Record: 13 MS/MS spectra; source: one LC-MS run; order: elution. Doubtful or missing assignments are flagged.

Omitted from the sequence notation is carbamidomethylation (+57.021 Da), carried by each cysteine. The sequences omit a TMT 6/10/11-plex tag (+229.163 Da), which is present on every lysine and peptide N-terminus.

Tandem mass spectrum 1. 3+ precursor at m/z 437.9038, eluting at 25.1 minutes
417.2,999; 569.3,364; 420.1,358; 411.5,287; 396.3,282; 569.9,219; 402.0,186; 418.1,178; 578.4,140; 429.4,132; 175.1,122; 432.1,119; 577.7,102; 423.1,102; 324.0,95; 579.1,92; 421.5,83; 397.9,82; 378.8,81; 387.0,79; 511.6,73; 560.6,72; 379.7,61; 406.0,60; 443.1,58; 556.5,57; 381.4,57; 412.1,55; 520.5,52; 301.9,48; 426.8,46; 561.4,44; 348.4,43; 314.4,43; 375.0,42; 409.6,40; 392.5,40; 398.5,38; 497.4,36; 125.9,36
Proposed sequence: RQLEEHDR
Confidence: 0.65
Could also be: none in contention
Annotated peaks: y1 175.1; b4 2+ 378.8; precursor-H2O 3+ 432.1; b7 2+ 569.3

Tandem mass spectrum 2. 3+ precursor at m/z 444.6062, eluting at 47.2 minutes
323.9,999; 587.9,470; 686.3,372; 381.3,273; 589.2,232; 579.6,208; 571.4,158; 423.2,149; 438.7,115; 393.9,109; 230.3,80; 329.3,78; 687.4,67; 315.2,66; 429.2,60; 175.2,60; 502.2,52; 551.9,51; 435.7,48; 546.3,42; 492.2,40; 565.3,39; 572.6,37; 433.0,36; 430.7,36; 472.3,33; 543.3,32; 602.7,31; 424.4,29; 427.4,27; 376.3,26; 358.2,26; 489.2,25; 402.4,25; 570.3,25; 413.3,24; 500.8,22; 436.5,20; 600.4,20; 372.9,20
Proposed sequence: not identified

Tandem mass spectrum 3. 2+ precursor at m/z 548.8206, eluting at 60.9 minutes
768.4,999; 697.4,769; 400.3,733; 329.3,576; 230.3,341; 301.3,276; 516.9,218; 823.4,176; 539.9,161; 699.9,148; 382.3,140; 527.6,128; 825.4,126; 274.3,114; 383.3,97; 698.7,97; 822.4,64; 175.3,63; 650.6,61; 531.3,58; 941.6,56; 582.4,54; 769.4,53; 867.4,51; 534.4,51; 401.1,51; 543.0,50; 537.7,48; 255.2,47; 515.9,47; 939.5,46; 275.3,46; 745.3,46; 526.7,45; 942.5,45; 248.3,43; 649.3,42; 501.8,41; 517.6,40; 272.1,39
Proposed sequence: VPGVDQPR
Confidence: 0.85
Could also be: none in contention
Mods: only the fixed ones | Share of listed intensity explained: 64%
Annotated peaks: y2-NH3 255.2; y2 272.1; a1 301.3; b1 329.3; y3-H2O 382.3; y3 400.3; y3 M+1 401.1; precursor-H2O 2+ 539.9; b4 582.4; b5 697.4; y7 768.4; y7 M+1 769.4; b6 825.4

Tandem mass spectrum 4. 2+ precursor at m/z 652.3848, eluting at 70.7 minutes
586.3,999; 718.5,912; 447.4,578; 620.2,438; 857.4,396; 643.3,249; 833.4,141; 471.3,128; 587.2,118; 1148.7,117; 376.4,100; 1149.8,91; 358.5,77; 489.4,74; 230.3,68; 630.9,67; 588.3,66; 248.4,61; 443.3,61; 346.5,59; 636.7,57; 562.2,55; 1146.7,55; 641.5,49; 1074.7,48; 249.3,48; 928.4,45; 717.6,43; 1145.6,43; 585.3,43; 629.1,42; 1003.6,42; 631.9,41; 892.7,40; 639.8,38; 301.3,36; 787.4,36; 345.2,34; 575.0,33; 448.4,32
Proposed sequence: not identified

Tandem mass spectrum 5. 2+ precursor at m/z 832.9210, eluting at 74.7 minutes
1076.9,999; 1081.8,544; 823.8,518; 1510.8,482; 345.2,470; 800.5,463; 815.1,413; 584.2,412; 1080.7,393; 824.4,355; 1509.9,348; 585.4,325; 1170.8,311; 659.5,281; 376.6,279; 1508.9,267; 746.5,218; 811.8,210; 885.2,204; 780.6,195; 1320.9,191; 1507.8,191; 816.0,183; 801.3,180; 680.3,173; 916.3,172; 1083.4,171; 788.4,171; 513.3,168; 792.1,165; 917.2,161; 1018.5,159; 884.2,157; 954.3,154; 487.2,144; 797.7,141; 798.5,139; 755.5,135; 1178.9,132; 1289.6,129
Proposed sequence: QECGYSFTSK
Confidence: 0.70
Could also be: none in contention
Annotated peaks: y1 376.6; b2 487.2; y5-H2O 780.6; y5 798.5; precursor-H2O 2+ 823.8; b6 954.3; y7 1018.5; b7-H2O 1083.4; b9 1289.6

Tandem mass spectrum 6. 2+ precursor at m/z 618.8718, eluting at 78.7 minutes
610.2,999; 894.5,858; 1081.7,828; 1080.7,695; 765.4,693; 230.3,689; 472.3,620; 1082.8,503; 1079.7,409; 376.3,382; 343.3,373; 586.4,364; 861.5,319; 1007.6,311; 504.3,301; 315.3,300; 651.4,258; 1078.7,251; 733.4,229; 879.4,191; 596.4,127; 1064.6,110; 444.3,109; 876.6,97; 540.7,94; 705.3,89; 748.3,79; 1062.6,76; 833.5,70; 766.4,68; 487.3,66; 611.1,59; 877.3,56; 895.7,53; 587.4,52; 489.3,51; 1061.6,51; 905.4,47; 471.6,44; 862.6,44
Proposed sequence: none found

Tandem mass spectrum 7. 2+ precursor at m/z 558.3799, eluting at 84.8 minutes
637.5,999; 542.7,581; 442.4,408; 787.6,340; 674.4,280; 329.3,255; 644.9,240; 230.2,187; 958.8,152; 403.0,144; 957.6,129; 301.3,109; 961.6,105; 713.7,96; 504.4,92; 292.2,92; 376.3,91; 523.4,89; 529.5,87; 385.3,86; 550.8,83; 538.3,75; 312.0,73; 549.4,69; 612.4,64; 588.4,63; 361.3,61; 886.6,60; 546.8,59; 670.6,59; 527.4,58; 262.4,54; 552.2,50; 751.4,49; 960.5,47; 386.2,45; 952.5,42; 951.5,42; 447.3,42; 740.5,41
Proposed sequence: VLLGGAK
Confidence: 0.35
Could also be: VILGGAK, probability 0.35
Annotated peaks under the best match: a1 301.3; b1 329.3; y1 376.3; b2 442.4; y2 447.3; y3 504.4; a3 527.4; precursor-H2O 2+ 549.4; b4 612.4; y5 674.4; b6 740.5; y6 787.6

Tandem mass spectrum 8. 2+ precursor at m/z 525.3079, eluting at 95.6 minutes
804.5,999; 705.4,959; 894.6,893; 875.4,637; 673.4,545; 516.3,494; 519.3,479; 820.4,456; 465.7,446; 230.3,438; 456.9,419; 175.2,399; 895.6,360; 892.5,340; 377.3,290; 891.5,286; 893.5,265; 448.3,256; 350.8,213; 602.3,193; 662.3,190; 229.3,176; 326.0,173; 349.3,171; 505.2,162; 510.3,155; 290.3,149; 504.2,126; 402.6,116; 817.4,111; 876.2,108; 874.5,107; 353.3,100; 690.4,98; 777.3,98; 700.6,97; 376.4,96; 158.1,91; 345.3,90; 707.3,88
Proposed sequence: FAAWVAR
Confidence: 0.95
Could also be: none in contention
Mods: only the fixed ones | Share of listed intensity explained: 47%
Annotated peaks: y1-NH3 158.1; y1 175.2; y3 345.3; a1 349.3; b1 377.3; b2 448.3; precursor-H2O 2+ 516.3; b3 519.3; y5 602.3; y6 673.4; b4 705.4; b5 804.5; b6 875.4

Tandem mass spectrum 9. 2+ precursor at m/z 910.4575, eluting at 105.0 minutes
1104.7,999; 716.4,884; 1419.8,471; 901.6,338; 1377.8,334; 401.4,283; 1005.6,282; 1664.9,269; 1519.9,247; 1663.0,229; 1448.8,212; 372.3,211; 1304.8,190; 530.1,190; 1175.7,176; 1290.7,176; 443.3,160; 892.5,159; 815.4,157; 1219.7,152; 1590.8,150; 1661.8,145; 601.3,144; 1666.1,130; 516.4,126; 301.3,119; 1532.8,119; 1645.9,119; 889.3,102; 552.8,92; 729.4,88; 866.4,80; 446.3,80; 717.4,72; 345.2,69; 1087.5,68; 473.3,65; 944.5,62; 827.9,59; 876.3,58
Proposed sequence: AGDLM(+15.99)APGM(+15.99)QAPMLR
Confidence: 0.90
Could also be: none in contention
Mods: oxidation on M5 and oxidation on M9 | Share of listed intensity explained: 16%
Annotated peaks: b1 301.3; y3-H2O 401.4; b3 473.3; y4 516.4; b11 1304.8; y14 1519.9; b13 1532.8; b14 1645.9

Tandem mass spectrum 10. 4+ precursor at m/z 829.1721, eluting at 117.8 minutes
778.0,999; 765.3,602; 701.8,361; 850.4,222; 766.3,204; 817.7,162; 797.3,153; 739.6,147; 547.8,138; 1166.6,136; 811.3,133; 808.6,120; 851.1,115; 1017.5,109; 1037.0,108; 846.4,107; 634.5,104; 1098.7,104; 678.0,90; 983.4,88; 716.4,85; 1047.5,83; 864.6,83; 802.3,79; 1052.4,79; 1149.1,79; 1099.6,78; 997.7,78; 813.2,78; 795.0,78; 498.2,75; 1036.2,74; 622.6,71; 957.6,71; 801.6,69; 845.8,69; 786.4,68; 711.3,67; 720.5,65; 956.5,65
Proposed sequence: TNNEGLHVPGAHYAPIMALDFAPTTQYR
Confidence: 0.85
Could also be: none in contention
Mods: only the fixed ones | Share of listed intensity explained: 56%
Annotated peaks: b7 2+ 498.2; b8 2+ 547.8; b16 3+ 634.5; b17 3+ 678.0; b18 3+ 701.8; b19 3+ 739.6; y6 765.3; y6 M+1 766.3; b20 3+ 778.0; b14 2+ 846.4; y8 983.4; b27 3+ 1047.5; y9 1098.7; y9 M+1 1099.6

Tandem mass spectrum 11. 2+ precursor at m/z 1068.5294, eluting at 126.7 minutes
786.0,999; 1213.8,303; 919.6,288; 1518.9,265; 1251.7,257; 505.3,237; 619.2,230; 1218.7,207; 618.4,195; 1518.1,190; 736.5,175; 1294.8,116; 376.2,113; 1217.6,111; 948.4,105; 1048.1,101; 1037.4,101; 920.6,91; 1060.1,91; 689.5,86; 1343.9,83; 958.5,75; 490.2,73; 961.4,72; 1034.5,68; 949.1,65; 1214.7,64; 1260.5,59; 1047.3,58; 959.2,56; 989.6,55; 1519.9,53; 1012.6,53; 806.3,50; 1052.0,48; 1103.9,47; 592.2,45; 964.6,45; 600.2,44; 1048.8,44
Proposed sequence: EMEPCLLDINTISESR
Confidence: 0.90
Could also be: none in contention
Mods: only the fixed ones | Share of listed intensity explained: 19%
Annotated peaks: b2 490.2; b3 619.2; y7 806.3; y8 919.6; y8 M+1 920.6; a6 961.4; b6 989.6; y9 1034.5; b8 1217.6

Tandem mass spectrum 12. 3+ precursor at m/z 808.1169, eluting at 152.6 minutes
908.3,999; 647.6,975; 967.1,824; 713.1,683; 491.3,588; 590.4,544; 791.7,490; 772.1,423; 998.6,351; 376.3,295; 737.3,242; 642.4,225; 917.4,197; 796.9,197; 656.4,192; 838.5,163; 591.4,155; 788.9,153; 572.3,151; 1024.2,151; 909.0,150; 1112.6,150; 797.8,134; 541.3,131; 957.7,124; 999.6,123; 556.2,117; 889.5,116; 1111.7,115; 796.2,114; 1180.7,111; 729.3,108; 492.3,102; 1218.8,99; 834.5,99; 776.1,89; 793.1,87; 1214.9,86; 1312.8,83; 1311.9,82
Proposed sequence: unidentified

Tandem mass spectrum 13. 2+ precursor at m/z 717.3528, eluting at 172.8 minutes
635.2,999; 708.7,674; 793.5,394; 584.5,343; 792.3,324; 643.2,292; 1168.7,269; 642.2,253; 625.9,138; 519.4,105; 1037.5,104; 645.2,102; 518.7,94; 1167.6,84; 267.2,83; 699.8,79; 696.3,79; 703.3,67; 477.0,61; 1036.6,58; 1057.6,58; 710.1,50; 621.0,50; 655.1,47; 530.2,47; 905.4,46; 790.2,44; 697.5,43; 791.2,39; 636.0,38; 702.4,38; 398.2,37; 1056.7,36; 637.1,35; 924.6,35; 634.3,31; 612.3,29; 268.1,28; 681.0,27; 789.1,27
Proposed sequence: no confident match

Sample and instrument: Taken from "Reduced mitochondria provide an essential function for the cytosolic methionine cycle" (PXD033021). The sample derives from Paratrimastix pyriformis. The sample was digested using trypsin. Fragmentation: CID; instrument: Orbitrap Fusion. The fragment scans are low resolution (about ±0.5 m/z).